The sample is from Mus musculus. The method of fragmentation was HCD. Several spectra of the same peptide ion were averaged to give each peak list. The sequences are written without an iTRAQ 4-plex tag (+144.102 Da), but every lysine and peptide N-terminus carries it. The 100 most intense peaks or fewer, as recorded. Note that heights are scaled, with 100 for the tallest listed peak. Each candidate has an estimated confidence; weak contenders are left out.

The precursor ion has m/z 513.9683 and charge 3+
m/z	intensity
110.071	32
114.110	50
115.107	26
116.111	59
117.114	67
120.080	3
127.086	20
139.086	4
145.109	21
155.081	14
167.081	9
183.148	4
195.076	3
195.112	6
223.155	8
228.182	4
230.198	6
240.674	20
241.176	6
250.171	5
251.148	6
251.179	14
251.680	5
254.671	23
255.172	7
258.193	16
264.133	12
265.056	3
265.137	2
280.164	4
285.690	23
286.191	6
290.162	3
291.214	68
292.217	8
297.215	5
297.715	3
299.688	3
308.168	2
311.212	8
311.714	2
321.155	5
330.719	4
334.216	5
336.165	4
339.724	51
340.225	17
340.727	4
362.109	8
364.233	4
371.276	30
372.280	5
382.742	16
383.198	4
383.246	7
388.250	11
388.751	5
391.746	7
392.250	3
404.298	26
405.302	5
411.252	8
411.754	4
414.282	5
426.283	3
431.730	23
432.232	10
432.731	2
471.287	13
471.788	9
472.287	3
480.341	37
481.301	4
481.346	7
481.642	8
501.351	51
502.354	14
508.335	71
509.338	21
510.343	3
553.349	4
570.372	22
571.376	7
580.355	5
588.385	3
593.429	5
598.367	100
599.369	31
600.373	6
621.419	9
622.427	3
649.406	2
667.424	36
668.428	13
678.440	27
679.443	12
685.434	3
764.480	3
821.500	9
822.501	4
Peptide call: LLHLGPPS[Phospho]PLK (prob. 0.99)
Mods: phosphorylation on S8
Chemical formula: C64[13C]6H119N16[15N]2O18P
Calculated monoisotopic mass: 1538.8829 Da
Share of listed intensity explained: 80%
Backbone bonds with an ion: 9 of 10
Protein: Securin (Pttg1, Q9CQJ7)
Position in protein: 155-165
Order taken from the database: P7-S8
Identified fragments:
mz,ion
291.214,y1
404.298,y2
501.351,y3
251.179,y3²⁺
431.730,y6²⁺
258.193,b1
371.276,b2
508.335,b3
254.671,b3²⁺
621.419,b4
311.212,b4²⁺
678.440,b5
339.724,b5²⁺
388.250,b6²⁺
570.372,y4-H3PO4
285.690,y4-H3PO4²⁺
667.424,y5-H3PO4
334.216,y5-H3PO4²⁺
764.480,y6-H3PO4
382.742,y6-H3PO4²⁺
821.500,y7-H3PO4
411.252,y7-H3PO4²⁺
330.719,b5-H2O²⁺
471.287,b8-H3PO4²⁺
230.198,a1
480.341,a3
593.429,a4
127.086,int. GP-CO
155.081,int. GP
195.112,int. PP
223.155,int. LH-CO
251.148,int. LH
265.056,int. PS[Phospho]
308.168,int. HLG
362.109,int. PPS[Phospho]
364.233,int. LHL
110.071,Imm-H
145.109,intact tag
114.110,tag reporter
115.107,tag reporter
116.111,tag reporter
117.114,tag reporter
251.680,y3²⁺ M+1
255.172,b3²⁺ M+1
286.191,y4-H3PO4²⁺ M+1
292.217,y1 M+1
311.714,b4²⁺ M+1
340.225,b5²⁺ M+1
340.727,b5²⁺ M+2
372.280,b2 M+1
383.246,y6-H3PO4²⁺ M+1
388.751,b6²⁺ M+1
405.302,y2 M+1
411.754,y7-H3PO4²⁺ M+1
432.232,y6²⁺ M+1
432.731,y6²⁺ M+2
471.788,b8-H3PO4²⁺ M+1
472.287,b8-H3PO4²⁺ M+2
481.346,a3 M+1
502.354,y3 M+1
509.338,b3 M+1
510.343,b3 M+2
571.376,y4-H3PO4 M+1
622.427,b4 M+1
668.428,y5-H3PO4 M+1
679.443,b5 M+1
822.501,y7-H3PO4 M+1